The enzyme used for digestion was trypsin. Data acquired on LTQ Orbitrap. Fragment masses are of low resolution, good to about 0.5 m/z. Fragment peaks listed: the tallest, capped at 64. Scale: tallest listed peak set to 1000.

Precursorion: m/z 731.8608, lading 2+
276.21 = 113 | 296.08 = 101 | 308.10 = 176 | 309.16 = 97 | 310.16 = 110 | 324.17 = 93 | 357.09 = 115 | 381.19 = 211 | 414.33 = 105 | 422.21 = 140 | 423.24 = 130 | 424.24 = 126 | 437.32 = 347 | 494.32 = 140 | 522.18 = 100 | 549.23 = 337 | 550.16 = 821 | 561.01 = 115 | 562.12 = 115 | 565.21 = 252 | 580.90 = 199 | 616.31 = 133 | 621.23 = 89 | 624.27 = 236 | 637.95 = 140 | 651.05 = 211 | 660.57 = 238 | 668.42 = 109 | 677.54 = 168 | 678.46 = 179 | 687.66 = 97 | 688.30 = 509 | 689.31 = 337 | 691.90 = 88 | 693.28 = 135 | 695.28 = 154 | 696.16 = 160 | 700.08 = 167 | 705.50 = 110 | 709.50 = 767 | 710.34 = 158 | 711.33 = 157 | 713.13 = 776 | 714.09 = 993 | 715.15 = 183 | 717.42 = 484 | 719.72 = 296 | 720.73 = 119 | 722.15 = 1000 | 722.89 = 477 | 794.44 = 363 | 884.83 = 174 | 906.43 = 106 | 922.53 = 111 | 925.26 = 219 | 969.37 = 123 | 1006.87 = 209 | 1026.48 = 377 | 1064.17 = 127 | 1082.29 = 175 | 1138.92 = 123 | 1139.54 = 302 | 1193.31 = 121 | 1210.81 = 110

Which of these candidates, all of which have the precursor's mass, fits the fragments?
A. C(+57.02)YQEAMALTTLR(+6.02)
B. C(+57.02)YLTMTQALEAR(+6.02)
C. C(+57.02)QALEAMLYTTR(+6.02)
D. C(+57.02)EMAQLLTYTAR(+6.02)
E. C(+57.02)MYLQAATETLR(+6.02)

B fits best. How many b and y ions does each candidate match? 3 for A, 12 for B, 0 for C, 2 for D and 1 for E.

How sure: 99%
Annotation:
m/z 381.19: y3
m/z 494.32: y4
m/z 565.21: y5
m/z 693.28: y6
m/z 794.44: y7
m/z 1026.48: y9
m/z 1139.54: y10
m/z 324.17: b2
m/z 437.32: b3
m/z 969.37: b8
m/z 296.08: a2
m/z 722.89: precursor-18^2